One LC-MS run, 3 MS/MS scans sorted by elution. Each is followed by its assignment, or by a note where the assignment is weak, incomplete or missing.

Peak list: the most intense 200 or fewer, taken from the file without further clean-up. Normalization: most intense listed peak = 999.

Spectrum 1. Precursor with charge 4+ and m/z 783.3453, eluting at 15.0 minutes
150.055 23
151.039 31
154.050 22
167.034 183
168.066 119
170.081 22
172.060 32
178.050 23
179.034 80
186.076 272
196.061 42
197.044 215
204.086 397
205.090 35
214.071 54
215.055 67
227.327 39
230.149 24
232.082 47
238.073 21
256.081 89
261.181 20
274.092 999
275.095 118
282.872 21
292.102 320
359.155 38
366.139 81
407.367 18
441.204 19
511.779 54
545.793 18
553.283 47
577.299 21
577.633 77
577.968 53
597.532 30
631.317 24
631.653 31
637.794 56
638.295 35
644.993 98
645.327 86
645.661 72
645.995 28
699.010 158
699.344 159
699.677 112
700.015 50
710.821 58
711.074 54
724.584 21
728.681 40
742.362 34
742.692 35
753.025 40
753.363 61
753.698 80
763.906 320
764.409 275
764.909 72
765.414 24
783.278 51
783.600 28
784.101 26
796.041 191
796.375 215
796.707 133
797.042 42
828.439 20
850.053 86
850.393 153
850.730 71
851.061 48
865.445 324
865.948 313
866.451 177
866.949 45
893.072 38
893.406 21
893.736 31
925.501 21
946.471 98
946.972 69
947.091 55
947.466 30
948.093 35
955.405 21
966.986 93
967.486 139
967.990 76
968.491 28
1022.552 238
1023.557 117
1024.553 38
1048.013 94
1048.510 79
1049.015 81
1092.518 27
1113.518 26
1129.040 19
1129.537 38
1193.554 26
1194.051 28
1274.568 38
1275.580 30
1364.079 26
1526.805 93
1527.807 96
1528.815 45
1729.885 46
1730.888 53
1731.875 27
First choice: no reliable match
Observed mass: 3129.352 Da

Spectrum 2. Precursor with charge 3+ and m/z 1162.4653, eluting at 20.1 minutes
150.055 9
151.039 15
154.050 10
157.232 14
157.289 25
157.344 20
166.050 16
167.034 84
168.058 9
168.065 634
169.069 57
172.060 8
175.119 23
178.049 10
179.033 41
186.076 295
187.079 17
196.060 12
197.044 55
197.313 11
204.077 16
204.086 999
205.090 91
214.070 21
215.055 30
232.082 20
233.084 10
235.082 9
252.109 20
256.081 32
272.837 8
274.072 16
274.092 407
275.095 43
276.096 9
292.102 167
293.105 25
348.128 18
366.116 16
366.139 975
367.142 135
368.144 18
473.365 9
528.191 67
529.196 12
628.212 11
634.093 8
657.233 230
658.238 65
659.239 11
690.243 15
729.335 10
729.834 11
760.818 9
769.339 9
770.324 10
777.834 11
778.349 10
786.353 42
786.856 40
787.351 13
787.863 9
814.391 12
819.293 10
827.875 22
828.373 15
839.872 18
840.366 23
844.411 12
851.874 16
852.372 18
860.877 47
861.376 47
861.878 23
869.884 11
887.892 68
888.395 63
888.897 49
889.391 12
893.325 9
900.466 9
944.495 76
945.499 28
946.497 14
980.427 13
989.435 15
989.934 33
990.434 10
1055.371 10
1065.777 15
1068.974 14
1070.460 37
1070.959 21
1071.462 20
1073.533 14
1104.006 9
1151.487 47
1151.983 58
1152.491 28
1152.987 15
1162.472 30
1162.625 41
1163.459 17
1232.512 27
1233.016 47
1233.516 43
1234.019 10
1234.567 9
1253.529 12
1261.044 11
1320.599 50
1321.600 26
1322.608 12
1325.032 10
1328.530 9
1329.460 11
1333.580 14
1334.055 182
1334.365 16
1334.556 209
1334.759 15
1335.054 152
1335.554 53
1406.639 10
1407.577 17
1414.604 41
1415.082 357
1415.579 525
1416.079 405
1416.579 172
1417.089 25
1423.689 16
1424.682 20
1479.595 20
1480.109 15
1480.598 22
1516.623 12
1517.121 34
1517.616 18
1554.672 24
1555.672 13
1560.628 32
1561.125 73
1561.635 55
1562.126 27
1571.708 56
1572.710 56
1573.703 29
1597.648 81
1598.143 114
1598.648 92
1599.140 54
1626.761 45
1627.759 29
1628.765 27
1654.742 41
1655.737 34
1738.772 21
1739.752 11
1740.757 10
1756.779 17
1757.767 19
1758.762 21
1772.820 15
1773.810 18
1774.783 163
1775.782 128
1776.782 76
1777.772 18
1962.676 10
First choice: N[+1913.6770]HSC[+57.0215]EPC[+57.0215]QTLAVR
ID confidence: 90%
Mods: an N-glycan of composition HexNAc4Hex5NeuAc1 on N1, carbamidomethylation on C4 and carbamidomethylation on C7
Observed mass: 3484.374 Da
Peak labels: 204.086 (oxonium HexNAc) | 366.139 (oxonium HexHexNAc) | 168.065 (oxonium HexNAc-2H2O) | 274.092 (oxonium NeuAc-H2O) | 186.076 (oxonium HexNAc-H2O) | 657.233 (oxonium HexHexNAcNeuAc) | 292.102 (oxonium NeuAc) | 1774.783 (Y1) | 367.142 (oxonium HexHexNAc M+1) | 1775.782 (Y1 M+1) | 205.090 (oxonium HexNAc M+1) | 944.495 (y8) | 1776.782 (Y1 M+2) | 887.892 (Y1++) | 528.191 (oxonium Hex2HexNAc) | 658.238 (oxonium HexHexNAcNeuAc M+1) | 888.395 (Y1++ M+1) | 1151.983 (Y4++ M+1) | 169.069 (oxonium HexNAc-2H2O M+1) | 1572.710 (Y0 M+1) | 1571.708 (Y0) | 1320.599 (y11) | 888.897 (Y1++ M+2) | 1233.016 (Y5++ M+1) | 1151.487 (Y4++) | 1233.516 (Y5++ M+2) | 275.095 (oxonium NeuAc-H2O M+1) | 786.353 (Y0++) | 786.856 (Y0++ M+1) | 1070.460 (Y3++) | 989.934 (Y2++ M+1) | 1573.703 (Y0 M+2) | 1152.491 (Y4++ M+2) | 945.499 (y8 M+1) | 1232.512 (Y5++) | 1321.600 (y11 M+1) | 293.105 (oxonium NeuAc M+1) | 175.119 (y1) | 1070.959 (Y3++ M+1) | 252.109 (b2) | 1071.462 (Y3++ M+2) | 368.144 (oxonium HexHexNAc M+2) | 1777.772 (Y1 M+3) | 187.079 (oxonium HexNAc-H2O M+1) | 1152.987 (Y4++ M+3) | 989.435 (Y2++) | 946.497 (y8 M+2) | 1073.533 (y9) | 787.351 (Y0++ M+2) | 529.196 (oxonium Hex2HexNAc M+1) | 1322.608 (y11 M+2) | 889.391 (Y1++ M+3) | 729.834 (y12++ M+1) | 628.212 (b5) | 659.239 (oxonium HexHexNAcNeuAc M+2) | 990.434 (Y2++ M+2) | 1234.019 (Y5++ M+3) | 729.335 (y12++) | 276.096 (oxonium NeuAc-H2O M+2)

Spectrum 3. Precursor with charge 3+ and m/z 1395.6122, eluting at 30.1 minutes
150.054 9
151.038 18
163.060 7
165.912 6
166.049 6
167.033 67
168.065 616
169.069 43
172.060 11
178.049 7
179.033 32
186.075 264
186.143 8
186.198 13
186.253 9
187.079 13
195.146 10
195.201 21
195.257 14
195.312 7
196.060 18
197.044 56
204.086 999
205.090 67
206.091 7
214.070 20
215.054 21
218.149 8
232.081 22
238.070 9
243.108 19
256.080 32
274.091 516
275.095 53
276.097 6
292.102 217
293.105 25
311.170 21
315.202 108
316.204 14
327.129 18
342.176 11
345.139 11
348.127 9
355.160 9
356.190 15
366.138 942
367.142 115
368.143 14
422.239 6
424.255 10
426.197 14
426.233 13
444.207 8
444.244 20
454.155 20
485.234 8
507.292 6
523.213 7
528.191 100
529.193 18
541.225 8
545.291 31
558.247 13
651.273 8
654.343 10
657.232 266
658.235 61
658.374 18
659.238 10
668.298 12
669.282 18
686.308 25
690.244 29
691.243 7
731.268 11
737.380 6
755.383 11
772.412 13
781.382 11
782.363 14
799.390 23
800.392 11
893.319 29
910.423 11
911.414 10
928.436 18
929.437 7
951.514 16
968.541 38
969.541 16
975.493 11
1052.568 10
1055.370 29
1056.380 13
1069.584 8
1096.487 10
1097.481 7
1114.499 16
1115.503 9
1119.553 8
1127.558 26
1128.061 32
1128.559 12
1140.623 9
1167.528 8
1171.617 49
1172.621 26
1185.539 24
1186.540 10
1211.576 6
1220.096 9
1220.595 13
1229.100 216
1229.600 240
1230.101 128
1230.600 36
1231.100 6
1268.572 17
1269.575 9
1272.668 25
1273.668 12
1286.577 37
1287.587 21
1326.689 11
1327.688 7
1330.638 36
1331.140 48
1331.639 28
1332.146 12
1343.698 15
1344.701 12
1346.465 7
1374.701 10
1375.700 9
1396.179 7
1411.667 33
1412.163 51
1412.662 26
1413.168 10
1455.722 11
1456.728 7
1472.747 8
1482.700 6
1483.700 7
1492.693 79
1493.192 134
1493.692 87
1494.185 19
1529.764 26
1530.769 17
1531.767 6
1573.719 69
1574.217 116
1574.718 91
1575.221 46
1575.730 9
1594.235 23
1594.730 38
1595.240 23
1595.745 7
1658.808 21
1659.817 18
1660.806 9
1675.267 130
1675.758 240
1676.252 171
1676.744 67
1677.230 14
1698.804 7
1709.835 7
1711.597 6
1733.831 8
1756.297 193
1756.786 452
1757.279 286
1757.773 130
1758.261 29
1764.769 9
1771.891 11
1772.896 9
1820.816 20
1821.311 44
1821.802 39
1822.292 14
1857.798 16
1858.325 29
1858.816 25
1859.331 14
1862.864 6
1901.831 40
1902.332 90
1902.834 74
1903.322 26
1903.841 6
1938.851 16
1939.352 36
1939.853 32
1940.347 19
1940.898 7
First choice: ADGTVNQIEGEATPVNLTEPAK carrying about 1931 Da of N-glycan of unsettled composition
ID confidence: 90%
Observed mass: 4183.815 Da
Peak labels: 204.086 (oxonium HexNAc) | 366.138 (oxonium HexHexNAc) | 168.065 (oxonium HexNAc-2H2O) | 186.075 (oxonium HexNAc-H2O) | 1229.600 (Y1++ M+1) | 1229.100 (Y1++) | 1493.192 (Y4++ M+1) | 1230.101 (Y1++ M+2) | 1574.217 (Y5++ M+1) | 367.142 (oxonium HexHexNAc M+1) | 315.202 (y3) | 528.191 (oxonium Hex2HexNAc) | 1574.718 (Y5++ M+2) | 1493.692 (Y4++ M+2) | 1492.693 (Y4++) | 1573.719 (Y5++) | 205.090 (oxonium HexNAc M+1) | 1412.163 (Y3++ M+1) | 1331.140 (Y2++ M+1) | 1575.221 (Y5++ M+3) | 169.069 (oxonium HexNAc-2H2O M+1) | 968.541 (y9) | 1286.577 (b13) | 1230.600 (Y1++ M+3) | 1330.638 (Y2++) | 1411.667 (Y3++) | 1128.061 (Y0++ M+1) | 545.291 (y5) | 1331.639 (Y2++ M+2) | 1127.558 (Y0++) | 1412.662 (Y3++ M+2) | 686.308 (b7) | 1185.539 (b12) | 799.390 (b8) | 1287.587 (b13 M+1) | 311.170 (int(PVN)) | 444.244 (y4) | 1494.185 (Y4++ M+3) | 243.108 (int(NQ)) | 658.374 (y6) | 928.436 (b9) | 669.282 (b7-NH3) | 327.129 (b4-H2O) | 529.193 (oxonium Hex2HexNAc M+1) | 1268.572 (b13-H2O) | 969.541 (y9 M+1) | 951.514 (y9-NH3) | 1114.499 (b11) | 356.190 (int(NQI)) | 782.363 (b8-NH3) | 368.143 (oxonium HexHexNAc M+2) | 316.204 (y3 M+1) | 426.197 (b5-H2O) | 558.247 (b6) | 426.233 (y4-H2O) | 772.412 (y7) | 1332.146 (Y2++ M+3) | 668.298 (b7-H2O) | 1128.559 (Y0++ M+2) | 1326.689 (y13) | 342.176 (int(VNQ)) | 800.392 (b8 M+1) | 755.383 (y7-NH3) | 910.423 (b9-H2O) | 345.139 (b4) | 1455.722 (y14) | 781.382 (b8-H2O) | 424.255 (int(PVNL)) | 911.414 (b9-NH3) | 1186.540 (b12 M+1) | 654.343 (int(PVNLTE)) | 1413.168 (Y3++ M+3) | 1115.503 (b11 M+1) | 1269.575 (b13-H2O M+1) | 485.234 (int(NQIE)) | 929.437 (b9 M+1) | 1456.728 (y14 M+1) | 1327.688 (y13 M+1) | 206.091 (oxonium HexNAc M+2)

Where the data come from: Sample conditions: material: plasma. The proteins had been digested by trypsin. Ions fragmented via HCD.